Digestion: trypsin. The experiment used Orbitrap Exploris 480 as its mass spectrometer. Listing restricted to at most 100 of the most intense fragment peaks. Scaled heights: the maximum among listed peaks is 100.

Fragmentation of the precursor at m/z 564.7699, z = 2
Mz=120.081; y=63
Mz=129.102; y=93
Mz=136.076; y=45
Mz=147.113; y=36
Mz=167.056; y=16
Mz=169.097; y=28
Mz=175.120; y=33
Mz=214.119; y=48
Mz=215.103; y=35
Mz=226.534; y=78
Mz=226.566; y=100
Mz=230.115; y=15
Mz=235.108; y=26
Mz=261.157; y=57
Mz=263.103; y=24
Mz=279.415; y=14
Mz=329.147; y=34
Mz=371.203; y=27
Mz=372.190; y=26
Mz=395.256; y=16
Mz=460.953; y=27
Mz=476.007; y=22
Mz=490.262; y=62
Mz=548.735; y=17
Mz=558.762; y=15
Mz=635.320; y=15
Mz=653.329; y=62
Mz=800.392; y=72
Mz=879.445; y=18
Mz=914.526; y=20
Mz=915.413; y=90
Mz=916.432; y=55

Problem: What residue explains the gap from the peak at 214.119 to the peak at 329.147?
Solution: Here the gap is 115.028, a match for aspartate (D) with its residue mass of 115.027.

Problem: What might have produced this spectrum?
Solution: GGVDFYTQNK [firm, 99%]

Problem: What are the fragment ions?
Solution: y1-H2O at 129.102 | y7 at 915.413 | y6 at 800.392 | imm(F) at 120.081 | y5 at 653.329 | y4 at 490.262 | y2 at 261.157 | b3 at 214.119 | imm(Y) at 136.076 | y1 at 147.113 | internal-VD at 215.103 | b4 at 329.147 | y3-H2O at 371.203 | internal-DF-CO at 235.108 | y3-NH3 at 372.190 | internal-DF at 263.103 | internal-TQ at 230.115 | y5-H2O at 635.320

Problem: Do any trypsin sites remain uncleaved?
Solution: None present.

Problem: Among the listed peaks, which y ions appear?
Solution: y1, y2, y4, y5, y6 and y7.